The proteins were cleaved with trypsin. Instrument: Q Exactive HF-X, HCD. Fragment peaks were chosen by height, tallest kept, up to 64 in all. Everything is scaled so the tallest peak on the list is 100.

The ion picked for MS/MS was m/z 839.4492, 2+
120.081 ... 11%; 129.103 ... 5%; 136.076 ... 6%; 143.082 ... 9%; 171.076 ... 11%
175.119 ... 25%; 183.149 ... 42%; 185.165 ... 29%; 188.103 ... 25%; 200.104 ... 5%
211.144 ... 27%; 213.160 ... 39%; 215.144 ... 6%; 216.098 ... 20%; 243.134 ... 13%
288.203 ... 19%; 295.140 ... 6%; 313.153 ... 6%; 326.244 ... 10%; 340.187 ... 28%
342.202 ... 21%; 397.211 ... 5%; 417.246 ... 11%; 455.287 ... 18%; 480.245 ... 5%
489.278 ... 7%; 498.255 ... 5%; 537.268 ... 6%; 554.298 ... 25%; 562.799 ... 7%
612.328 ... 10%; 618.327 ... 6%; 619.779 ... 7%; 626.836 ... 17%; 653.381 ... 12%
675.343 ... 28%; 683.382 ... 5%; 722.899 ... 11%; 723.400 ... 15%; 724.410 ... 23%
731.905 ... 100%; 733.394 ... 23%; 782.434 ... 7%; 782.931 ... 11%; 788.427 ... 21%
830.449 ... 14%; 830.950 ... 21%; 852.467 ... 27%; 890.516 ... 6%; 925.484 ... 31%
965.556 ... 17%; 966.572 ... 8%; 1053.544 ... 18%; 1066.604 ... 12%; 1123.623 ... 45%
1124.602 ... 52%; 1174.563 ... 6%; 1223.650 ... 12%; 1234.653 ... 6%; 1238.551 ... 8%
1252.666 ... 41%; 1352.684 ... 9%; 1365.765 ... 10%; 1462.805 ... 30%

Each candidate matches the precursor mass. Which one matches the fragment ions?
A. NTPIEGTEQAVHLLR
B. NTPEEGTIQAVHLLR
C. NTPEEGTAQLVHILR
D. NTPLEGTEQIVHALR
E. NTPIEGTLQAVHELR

Best fit: E
Matches among the b and y ions: 14 for A, 9 for B, 9 for C, 14 for D and 19 for E.

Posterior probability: 99%
Ion assignments: 175.119 = y1; 288.203 = y2; 417.246 = y3; 653.381 = y5; 724.410 = y6; 852.467 = y7; 965.556 = y8; 1066.604 = y9; 1123.623 = y10; 1252.666 = y11; 626.836 = y11++; 1365.765 = y12; 683.382 = y12++; 1462.805 = y13; 731.905 = y13++; 782.434 = y14++; 216.098 = b2; 313.153 = b3; 1124.602 = b11; 1234.653 = y11-H2O; 618.327 = y11-NH3++; 722.899 = y13-H2O++; 723.400 = y13-NH3++; 295.140 = b3-H2O; 537.268 = b5-H2O; 188.103 = a2; 830.449 = parent-H2O++; 183.149 = int. PI-CO; 200.104 = int. QA; 211.144 = int. PI; 243.134 = int. IE; 340.187 = int. PIE; 397.211 = int. PIEG; 498.255 = int. PIEGT; 782.931 = y14++ M+1; 830.950 = parent-H2O++ M+1